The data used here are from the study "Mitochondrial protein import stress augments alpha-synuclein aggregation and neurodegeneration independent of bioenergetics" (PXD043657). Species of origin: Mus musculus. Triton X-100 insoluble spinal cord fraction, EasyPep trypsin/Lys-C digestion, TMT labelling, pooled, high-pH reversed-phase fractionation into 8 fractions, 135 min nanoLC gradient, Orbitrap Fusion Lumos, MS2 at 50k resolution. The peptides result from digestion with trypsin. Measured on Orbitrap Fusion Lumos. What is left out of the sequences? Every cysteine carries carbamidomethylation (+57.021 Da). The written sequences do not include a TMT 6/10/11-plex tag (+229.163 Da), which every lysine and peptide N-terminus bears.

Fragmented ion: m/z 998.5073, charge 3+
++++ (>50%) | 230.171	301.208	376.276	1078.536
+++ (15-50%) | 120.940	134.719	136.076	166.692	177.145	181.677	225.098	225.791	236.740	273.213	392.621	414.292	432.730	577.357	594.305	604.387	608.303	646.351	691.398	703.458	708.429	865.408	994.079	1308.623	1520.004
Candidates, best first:
- AIYNSGQDHVQNEENYAQVLDK: 90%
Mods: only the fixed ones
Formula: C124[13C]8H203N33[15N]2O44
Bond coverage: 9 of 21
Protein match: Arf-GAP with SH3 domain, ANK repeat and PH domain-containing protein 1 (Asap1, Q9QWY8)
Protein's organism: Mus musculus
Peak labels:
imm(Y)	136.076
whole tag	230.171
a1	273.213
b1	301.208
y1	376.276
b2	414.292
b3	577.357
y3	604.387
b9++	608.303
b4	691.398
y4	703.458
b8	1078.536